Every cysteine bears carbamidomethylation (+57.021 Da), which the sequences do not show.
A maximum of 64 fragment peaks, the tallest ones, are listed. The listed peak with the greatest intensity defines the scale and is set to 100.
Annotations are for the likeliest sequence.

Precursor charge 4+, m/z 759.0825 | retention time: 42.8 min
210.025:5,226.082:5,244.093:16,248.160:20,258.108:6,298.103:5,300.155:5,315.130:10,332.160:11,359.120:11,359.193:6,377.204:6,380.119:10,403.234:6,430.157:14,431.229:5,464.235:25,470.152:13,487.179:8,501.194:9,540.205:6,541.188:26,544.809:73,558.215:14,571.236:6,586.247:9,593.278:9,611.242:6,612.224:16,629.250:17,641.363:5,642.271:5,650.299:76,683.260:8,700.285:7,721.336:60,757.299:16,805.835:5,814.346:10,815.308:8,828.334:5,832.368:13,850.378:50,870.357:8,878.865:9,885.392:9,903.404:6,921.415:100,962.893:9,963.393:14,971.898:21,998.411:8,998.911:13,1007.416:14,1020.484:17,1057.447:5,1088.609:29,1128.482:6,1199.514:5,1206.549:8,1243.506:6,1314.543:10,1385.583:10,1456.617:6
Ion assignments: 248.160 (y(2)), 377.204 (y(3)), 464.235 (y(4)), 593.278 (y(5)), 650.299 (y(6)), 721.336 (y(7)), 850.378 (y(8)), 921.415 (y(9)), 1020.484 (y(10)), 1206.549 (y(12)), 244.093 (b(2)), 359.120 (b(3)), 487.179 (b(4)), 558.215 (b(5)), 629.250 (b(6)), 700.285 (b(7)), 814.346 (b(15)++), 878.865 (b(16)++), 971.898 (b(18)++), 1007.416 (b(19)++), 359.193 (y(3)-H2O), 832.368 (y(8)-H2O), 903.404 (y(9)-H2O), 226.082 (b(2)-H2O), 470.152 (b(4)-NH3), 540.205 (b(5)-H2O), 541.188 (b(5)-NH3), 611.242 (b(6)-H2O), 612.224 (b(6)-NH3), 683.260 (b(7)-NH3), 805.835 (b(15)-NH3++), 870.357 (b(16)-NH3++), 962.893 (b(18)-H2O++), 963.393 (b(18)-NH3++), 998.411 (b(19)-H2O++), 998.911 (b(19)-NH3++), 258.108 (internal AAD), 300.155 (internal VAE), 315.130 (internal DQA), 430.157 (internal DDQA), 571.236 (internal PTENE), 642.271 (internal PTENEA)
Likeliest peptide: QDDQAAADENKPTENEADAVAEAGESETK (0.99)
Elemental formula: C120H189N35O57 | Precursor error: +1.4 ppm | From protein: Failed axon connections protein (PLOB_00025530, A0ABN8NQE3) | Protein's organism: Porites lobata | Residues whose order the peaks leave open: Q1-D2, D8-N15, T28-K29
Looks chimeric with: YAPVPPGPVPPATQK (2+, m/z 759.92): 332.160 (b(3)), 431.229 (b(4)), 641.363 (y(6)), 1088.609 (y(11))

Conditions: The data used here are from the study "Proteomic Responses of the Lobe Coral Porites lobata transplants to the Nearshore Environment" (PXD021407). The biological source of the sample is Porites lobata. Experimental condition: material: coral fragment; extract: host S9 post-mitochondrial protein fraction, tryptic digest. Proteins were digested with trypsin. MS instrument: Q Exactive | fragmentation: HCD.